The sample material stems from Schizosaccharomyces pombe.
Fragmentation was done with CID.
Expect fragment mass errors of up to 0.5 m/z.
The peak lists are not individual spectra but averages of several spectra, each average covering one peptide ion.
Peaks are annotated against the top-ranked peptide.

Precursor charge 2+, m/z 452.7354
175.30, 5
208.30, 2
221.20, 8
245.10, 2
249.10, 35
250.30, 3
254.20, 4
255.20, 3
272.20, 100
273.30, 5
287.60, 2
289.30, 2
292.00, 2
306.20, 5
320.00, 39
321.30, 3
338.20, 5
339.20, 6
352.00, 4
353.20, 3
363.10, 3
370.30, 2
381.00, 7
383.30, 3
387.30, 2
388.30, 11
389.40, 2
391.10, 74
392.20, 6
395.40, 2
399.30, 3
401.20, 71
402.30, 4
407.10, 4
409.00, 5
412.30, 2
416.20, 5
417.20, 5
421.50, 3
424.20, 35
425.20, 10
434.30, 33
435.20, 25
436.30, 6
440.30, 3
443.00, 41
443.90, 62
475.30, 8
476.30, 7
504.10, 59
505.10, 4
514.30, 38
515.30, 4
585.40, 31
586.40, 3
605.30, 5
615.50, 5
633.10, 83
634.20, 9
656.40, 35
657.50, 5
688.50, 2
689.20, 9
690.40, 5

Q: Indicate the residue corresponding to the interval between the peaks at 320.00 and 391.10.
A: Observed 71.10, residue mass 71.04, matched to alanine (A).

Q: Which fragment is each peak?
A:
y_2 +PR: 272.20
y_3 +E: 401.20
y_4 +L: 514.30
y_5 +A: 585.40
y_6 +A: 656.40
b_2 +E[Glu->pyro-Glu]H: 249.10
b_3 +A: 320.00
b_4 +A: 391.10
b_5 +L: 504.10
b_6 +E: 633.10
y_2-H2O: 254.20
y_7-H2O++: 388.30
a_2: 221.20
prec-H2O++: 443.90
b_4 isotope: 392.20
y_3 isotope: 402.30
b_5 isotope: 505.10
y_4 isotope: 515.30
y_5 isotope: 586.40
b_6 isotope: 634.20
y_6 isotope: 657.50

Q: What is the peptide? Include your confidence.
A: E[Glu->pyro-Glu]HAALEPR
Confidence: 99%

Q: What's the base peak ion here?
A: That's y_2 at m/z 272.20, in other words the last 2 residues (PR), charge 1+.